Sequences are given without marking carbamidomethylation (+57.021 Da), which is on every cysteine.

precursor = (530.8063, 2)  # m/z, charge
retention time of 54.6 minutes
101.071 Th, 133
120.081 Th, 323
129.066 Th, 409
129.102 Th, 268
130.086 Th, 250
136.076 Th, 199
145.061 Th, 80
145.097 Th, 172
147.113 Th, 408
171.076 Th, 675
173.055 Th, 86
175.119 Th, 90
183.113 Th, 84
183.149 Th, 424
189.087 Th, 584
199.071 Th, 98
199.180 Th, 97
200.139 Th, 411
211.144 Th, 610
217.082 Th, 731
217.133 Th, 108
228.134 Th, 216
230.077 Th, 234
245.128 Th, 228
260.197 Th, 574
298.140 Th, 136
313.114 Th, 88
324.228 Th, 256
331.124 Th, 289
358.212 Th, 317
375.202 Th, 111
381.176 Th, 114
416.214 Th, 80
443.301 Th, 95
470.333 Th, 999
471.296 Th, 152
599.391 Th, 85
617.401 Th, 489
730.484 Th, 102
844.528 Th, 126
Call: TDNIFPIIK
Probability: 0.99
Modifications: none | Formula: C50H81N11O14 | Monoisotopic mass: 1059.5964 Da | Precursor error: +1.5 ppm | Bonds covered: 6 of 8 | Observed mass: 1059.598 Da | Peptide ends: one end was not made by the enzyme | Order taken from the database: T1-D2, P6-I7
Fragment matches:
- 120.081: Imm-F
- 129.102: y_1-H2O
- 130.086: y_1-NH3
- 147.113: y_1
- 183.149: int. PI-CO
- 189.087: a_2
- 199.071: b_2-H2O
- 200.139: int. NI-CO
- 211.144: int. PI
- 217.082: b_2
- 217.133: int. FP-CO
- 228.134: int. NI
- 230.077: int. DN
- 245.128: int. FP
- 260.197: y_2
- 313.114: b_3-H2O
- 324.228: int. PII
- 331.124: b_3
- 358.212: int. IFP
- 375.202: int. NIF
- 470.333: y_4
- 471.296: int. IFPI
- 617.401: y_5
- 730.484: y_6
- 844.528: y_7

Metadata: Derived from Synechococcus elongatus PCC 7942 = FACHB-805. Conditions of this sample: strain: PCC 7942; material: isolated thylakoid membranes; genotype: wild type; medium: BG11; treatment: growth light (40 µmol photons m-2 s-1); time: 14 days. Proteins were subjected to digestion with trypsin. These spectra were measured on Q Exactive.